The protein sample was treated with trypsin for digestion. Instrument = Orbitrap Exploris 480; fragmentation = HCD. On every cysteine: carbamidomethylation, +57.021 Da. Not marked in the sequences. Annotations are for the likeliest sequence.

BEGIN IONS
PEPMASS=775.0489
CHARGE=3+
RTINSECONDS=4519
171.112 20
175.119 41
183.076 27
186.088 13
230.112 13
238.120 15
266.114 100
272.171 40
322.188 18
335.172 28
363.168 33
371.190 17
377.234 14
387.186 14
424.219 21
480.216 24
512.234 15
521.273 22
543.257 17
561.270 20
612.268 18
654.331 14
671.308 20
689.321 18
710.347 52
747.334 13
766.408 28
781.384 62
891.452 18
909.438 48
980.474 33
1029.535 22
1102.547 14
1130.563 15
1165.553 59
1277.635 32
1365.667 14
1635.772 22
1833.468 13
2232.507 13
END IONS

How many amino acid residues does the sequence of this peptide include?
Number of residues: 23.

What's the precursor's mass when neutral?
In daltons, 2322.125, from (m/z − 1.00728) × 3.

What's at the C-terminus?
R, that is, arginine.

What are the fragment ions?
175.119 -> y1, 186.088 -> int GQ, 230.112 -> int TQ, 238.120 -> a3, 266.114 -> b3, 322.188 -> y2, 335.172 -> a4, 363.168 -> b4, 371.190 -> int PTAT, 424.219 -> int PPTQ, 521.273 -> int PPPTQ, 543.257 -> b6-H2O, 561.270 -> b6, 671.308 -> b7-H2O, 689.321 -> b7, 710.347 -> y6, 781.384 -> y7, 909.438 -> y8, 980.474 -> y9, 1029.535 -> y20++, 1165.553 -> y11, 1365.667 -> y13

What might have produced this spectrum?
1) [-17.0265]-QGPPPTQPTATVGQAQAGTTEFR, probability 0.99